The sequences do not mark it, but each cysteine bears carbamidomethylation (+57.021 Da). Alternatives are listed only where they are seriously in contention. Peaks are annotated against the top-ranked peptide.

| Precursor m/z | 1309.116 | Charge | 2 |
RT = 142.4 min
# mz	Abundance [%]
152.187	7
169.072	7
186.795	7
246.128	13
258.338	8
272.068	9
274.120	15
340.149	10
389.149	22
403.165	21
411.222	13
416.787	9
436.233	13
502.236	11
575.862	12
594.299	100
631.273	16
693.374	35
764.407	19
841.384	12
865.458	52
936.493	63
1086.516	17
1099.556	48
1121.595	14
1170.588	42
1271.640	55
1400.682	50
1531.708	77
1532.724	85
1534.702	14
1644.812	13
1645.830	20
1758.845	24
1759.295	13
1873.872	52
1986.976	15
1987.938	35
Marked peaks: 436.233 y3+ +NFR, 594.299 y5+ +SA, 693.374 y6+ +V, 764.407 y7+ +A, 865.458 y8+ +T, 936.493 y9+ +A, 1099.556 y10+ +Y, 1170.588 y11+ +A, 1271.640 y12+ +T, 1400.682 y13+ +E, 1531.708 y14+ +M, 1644.812 y15+ +L, 1758.845 y16+ +N, 1873.872 y17+ +D, 1986.976 y18+ +L, 389.149 b3+ +VEC, 502.236 b4+ +L, 631.273 b5+ +E, 1086.516 b9+, 841.384 b7-H2O+, 246.128 int(CL-CO), 274.120 int(CL), 403.165 int(ECL), 1532.724 y14+ isotope
Possible sequences:
1) VECLELDNLMETAYATAVSANFR [0.99]
Modifications: only the fixed ones
Chemical formula: C112H177N29O39S2
Calculated monoisotopic mass: 2616.2200 Da
Explained intensity: 83%
Bond coverage: 17 of 22
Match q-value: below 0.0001
Protein match: Succinate dehydrogenase flavoprotein subunit (sdhA, P0AC43)
Residues: 511-533
Species: Escherichia coli
Observed mass: 2616.217 Da
Residues the ladder does not order: V1-C3, S19-A20, N21-R23

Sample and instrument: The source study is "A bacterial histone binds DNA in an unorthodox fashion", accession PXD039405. Sample conditions: organism: Bdellovibrio bacteriovorus; material: cells; extract: whole cell extract; method: Q Exactive, HCD, 120 min gradient. Cleaved with trypsin. Peptides were fragmented with HCD.